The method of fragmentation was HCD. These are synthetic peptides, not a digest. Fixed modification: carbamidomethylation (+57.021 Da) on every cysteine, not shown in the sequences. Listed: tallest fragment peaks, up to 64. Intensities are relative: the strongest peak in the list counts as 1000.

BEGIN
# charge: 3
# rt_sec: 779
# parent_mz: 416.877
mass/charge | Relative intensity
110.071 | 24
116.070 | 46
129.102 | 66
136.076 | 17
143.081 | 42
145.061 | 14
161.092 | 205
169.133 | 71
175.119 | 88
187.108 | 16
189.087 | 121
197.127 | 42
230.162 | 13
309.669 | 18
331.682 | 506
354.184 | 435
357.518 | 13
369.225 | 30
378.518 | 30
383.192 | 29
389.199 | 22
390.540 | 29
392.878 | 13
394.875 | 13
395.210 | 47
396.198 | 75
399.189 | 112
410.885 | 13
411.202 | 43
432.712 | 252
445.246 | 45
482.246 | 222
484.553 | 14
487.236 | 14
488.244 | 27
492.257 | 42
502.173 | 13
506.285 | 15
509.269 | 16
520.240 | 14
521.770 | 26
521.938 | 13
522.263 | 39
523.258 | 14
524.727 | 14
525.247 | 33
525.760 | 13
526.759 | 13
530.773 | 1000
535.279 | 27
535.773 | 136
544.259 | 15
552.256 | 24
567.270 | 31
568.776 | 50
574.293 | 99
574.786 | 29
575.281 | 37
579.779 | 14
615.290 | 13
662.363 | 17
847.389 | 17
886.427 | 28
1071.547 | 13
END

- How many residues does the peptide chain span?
  11 amino acid residues.

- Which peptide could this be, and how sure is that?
  TSPVSDTRTER (almost certain, 99%)

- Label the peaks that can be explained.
  175.119 -> y1, 662.363 -> y5, 331.682 -> y5++, 389.199 -> y6++, 432.712 -> y7++, 482.246 -> y8++, 530.773 -> y9++, 354.184 -> y9+++, 574.293 -> y10++, 383.192 -> y10+++, 189.087 -> b2, 847.389 -> y7-NH3, 521.770 -> y9-H2O++, 522.263 -> y9-NH3++, 161.092 -> a2, 411.202 -> parent-NH3+++, 169.133 -> int(PV-CO), 187.108 -> int(VS), 197.127 -> int(PV), 399.189 -> int(PVSD), 488.244 -> int(TRTE)